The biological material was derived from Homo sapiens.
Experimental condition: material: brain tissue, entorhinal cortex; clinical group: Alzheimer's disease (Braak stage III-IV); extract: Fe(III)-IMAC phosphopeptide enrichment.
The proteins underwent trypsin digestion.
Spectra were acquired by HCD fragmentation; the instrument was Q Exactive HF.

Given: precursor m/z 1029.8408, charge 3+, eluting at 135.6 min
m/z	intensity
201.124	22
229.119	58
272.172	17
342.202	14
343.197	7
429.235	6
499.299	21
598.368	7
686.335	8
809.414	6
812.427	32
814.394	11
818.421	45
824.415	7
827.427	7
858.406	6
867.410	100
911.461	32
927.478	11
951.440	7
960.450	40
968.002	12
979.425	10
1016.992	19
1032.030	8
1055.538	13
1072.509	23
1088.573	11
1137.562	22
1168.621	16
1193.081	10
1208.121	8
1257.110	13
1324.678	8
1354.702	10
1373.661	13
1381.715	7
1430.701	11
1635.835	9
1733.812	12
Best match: VELSEQQLQLWPSDVDKLS[Phospho]PTDNLPR - firm
Cleavages seen: 13 of 25
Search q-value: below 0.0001
Protein's organism: Homo sapiens
Neutral mass: 3086.501 Da
Order not shown by the fragments: V1-E2, E5-Q6, P12-L18, P20-D22, N23-L24, P25-R26
Peak annotations: 272.172 (y2) | 499.299 (y4) | 812.427 (y7) | 979.425 (y8) | 1733.812 (y15) | 867.410 (y15²⁺) | 960.450 (y16²⁺) | 1016.992 (y17²⁺) | 1137.562 (y19²⁺) | 1373.661 (y23²⁺) | 229.119 (b2) | 342.202 (b3) | 429.235 (b4) | 686.335 (b6) | 814.394 (b7) | 927.478 (b8) | 1055.538 (b9) | 1168.621 (b10) | 1354.702 (b11) | 1635.835 (y15-H3PO4) | 818.421 (y15-H3PO4²⁺) | 858.406 (y15-H2O²⁺) | 911.461 (y16-H3PO4²⁺) | 951.440 (y16-H2O²⁺) | 968.002 (y17-H3PO4²⁺) | 1032.030 (y18-H3PO4²⁺) | 1072.509 (y18-NH3²⁺) | 1088.573 (y19-H3PO4²⁺) | 1193.081 (y20-NH3²⁺) | 1257.110 (y21-NH3²⁺) | 1324.678 (y23-H3PO4²⁺) | 201.124 (a2) | 343.197 (int. VDK)